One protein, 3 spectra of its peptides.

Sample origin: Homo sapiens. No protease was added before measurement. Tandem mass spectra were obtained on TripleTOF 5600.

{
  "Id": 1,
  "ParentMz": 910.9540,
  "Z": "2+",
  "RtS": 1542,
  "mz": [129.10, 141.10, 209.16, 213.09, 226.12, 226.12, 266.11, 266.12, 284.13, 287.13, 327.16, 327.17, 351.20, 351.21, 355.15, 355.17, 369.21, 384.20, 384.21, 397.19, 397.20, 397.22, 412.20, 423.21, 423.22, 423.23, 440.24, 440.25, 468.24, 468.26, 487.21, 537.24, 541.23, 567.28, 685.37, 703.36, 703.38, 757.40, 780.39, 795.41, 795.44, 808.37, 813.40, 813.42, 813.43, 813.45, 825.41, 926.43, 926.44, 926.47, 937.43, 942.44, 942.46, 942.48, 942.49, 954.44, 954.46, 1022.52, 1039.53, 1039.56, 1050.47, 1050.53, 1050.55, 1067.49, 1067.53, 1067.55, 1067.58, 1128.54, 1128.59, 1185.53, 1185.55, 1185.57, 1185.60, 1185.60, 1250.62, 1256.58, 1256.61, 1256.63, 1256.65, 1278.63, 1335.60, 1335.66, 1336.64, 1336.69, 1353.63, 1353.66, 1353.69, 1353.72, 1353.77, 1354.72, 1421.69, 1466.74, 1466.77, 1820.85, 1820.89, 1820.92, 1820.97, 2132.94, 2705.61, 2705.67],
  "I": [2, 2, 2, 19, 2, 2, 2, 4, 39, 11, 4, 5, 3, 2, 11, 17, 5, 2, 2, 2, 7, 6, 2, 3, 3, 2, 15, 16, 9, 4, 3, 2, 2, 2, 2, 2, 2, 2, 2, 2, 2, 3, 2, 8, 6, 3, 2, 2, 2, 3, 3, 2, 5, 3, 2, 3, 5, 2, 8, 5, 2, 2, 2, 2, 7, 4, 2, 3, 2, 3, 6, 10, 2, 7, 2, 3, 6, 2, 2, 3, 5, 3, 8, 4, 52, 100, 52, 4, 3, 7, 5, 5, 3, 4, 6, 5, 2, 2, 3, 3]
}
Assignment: APDALPAGWEQRELPNG
Confidence: 99%
Also possible: none in contention
Fragment ions: 141.10 (a2) | 226.12 (internal-PAG) | 266.12 (b3-H2O) | 284.13 (b3) | 287.13 (y3) | 327.17 (a4) | 355.17 (b4) | 397.20 (internal-PDAL) | 412.20 (internal-PAGW) | 440.25 (a5) | 468.24 (b5) | 541.23 (internal-PAGWE) | 685.37 (y6) | 795.41 (y7-H2O) | 813.42 (y7) | 942.46 (y8) | 1128.54 (y9) | 1185.57 (y10) | 1256.61 (y11) | 1335.66 (y12-H2O) | 1336.64 (y12-NH3) | 1353.66 (y12) | 1421.69 (b13) | 1466.74 (y13) | 1820.89 (prec)

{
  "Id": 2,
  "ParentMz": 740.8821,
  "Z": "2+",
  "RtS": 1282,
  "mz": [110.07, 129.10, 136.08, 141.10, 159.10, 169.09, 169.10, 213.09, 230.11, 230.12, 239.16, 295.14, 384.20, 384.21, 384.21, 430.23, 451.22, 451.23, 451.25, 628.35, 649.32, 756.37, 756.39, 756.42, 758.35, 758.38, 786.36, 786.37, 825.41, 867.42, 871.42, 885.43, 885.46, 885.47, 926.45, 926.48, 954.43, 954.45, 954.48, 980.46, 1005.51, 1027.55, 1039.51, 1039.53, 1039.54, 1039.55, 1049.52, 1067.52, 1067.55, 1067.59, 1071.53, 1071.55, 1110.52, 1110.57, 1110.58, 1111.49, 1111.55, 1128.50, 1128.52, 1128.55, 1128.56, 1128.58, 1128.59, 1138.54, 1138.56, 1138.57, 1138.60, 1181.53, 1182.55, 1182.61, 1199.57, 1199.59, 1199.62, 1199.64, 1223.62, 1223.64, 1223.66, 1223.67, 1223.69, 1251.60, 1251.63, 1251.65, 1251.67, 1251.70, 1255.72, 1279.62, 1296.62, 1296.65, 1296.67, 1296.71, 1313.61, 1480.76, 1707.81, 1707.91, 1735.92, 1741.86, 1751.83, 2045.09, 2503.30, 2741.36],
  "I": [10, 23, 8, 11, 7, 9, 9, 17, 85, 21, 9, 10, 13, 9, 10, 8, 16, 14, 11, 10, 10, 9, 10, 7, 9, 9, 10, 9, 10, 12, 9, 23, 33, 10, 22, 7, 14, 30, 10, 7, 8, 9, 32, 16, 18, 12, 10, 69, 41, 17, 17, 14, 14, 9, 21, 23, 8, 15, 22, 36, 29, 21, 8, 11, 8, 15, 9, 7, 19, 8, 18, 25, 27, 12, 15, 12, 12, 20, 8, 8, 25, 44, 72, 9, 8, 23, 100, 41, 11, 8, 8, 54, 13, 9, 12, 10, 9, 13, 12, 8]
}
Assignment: ALPAGWEQRELPN
Confidence: 99%
Also possible: none in contention
Fragment ions: 213.09 (y2-NH3) | 230.11 (y2) | 628.35 (y5) | 756.39 (y6) | 867.42 (y7-H2O) | 885.43 (y7) | 1071.53 (y8) | 1110.52 (y9-H2O) | 1110.57 (a10) | 1111.49 (y9-NH3) | 1128.55 (y9) | 1138.56 (b10) | 1181.53 (y10-H2O) | 1182.55 (y10-NH3) | 1199.59 (y10) | 1223.66 (a11) | 1251.65 (b11) | 1279.62 (y11-NH3) | 1296.62 (y11) | 1480.76 (prec)

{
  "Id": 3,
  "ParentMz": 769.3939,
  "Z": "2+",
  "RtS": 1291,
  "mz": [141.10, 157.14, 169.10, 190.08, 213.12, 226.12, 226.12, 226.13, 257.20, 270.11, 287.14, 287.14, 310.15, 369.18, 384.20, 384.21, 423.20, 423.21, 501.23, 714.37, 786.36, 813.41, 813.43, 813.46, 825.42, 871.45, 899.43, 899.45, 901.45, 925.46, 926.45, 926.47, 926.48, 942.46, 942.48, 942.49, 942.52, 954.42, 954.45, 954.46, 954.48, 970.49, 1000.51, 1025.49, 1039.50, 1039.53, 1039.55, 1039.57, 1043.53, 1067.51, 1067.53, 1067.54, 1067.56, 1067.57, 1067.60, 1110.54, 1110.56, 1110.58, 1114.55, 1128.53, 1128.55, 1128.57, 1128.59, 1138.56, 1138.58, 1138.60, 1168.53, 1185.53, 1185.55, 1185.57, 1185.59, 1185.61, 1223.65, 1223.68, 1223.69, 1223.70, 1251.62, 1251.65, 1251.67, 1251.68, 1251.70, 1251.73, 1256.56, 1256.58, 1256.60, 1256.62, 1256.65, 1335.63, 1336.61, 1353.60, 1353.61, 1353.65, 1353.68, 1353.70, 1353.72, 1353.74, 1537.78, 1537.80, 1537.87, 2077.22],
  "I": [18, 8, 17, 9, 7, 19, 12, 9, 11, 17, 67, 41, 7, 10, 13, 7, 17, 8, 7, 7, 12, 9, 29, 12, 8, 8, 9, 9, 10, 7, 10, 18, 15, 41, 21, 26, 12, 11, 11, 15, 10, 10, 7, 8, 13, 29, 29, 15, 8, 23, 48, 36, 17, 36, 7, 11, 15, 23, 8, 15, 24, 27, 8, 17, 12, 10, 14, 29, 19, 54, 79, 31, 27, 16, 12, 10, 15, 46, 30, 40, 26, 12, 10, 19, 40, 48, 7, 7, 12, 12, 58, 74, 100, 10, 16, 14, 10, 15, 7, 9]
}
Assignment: ALPAGWEQRELPNG
Confidence: 99%
Also possible: none in contention
Fragment ions: 157.14 (a2) | 190.08 (y2) | 226.12 (internal-PAG) | 270.11 (y3-NH3) | 287.14 (y3) | 813.43 (y7) | 942.46 (y8) | 1110.54 (y9-H2O) | 1110.56 (a10) | 1128.55 (y9) | 1138.56 (b10) | 1168.53 (y10-NH3) | 1185.57 (y10) | 1223.65 (a11) | 1251.65 (b11) | 1256.60 (y11) | 1335.63 (y12-H2O) | 1336.61 (y12-NH3) | 1353.65 (y12) | 1537.78 (prec)

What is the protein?
NEDD4-like E3 ubiquitin-protein ligase WWP2 (WWP2, O00308).

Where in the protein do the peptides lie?
APDALPAGWEQRELPNG (298-314), ALPAGWEQRELPN (301-313), ALPAGWEQRELPNG (301-314).

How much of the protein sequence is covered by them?
The covered part amounts to 17 of 870 residues (2%).